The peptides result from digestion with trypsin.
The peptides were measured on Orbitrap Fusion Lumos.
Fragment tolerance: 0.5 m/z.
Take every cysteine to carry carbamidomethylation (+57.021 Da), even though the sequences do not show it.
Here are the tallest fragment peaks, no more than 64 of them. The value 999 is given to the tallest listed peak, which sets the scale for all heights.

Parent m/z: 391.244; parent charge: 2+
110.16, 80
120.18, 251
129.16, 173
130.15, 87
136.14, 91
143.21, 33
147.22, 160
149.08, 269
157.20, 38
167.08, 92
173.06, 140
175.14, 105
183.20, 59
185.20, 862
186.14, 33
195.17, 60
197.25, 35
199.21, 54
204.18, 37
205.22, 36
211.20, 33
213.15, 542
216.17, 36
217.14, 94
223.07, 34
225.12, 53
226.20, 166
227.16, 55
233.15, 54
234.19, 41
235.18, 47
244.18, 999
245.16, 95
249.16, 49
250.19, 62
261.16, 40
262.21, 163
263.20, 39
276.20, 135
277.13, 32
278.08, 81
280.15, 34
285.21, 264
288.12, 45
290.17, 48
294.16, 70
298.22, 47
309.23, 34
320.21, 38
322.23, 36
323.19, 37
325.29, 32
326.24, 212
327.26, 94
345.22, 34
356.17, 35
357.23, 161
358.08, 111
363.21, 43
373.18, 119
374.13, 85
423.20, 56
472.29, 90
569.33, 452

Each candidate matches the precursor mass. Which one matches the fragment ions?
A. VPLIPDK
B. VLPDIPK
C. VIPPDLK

Answer: B
The b and y ion matches total 5 for A, 7 for B and 5 for C.

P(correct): 0.99
Assignments:
| m/z | ion |
|---|---|
| 244.18 | y2 |
| 185.20 | a2 |
| 213.15 | b2 |
| 569.33 | y5 |
| 285.21 | y5^2 |
| 129.16 | y1-H2O |
| 226.20 | y2-H2O |
| 357.23 | y3 |
| 147.22 | y1 |
| 472.29 | y4 |
| 195.17 | b2-H2O |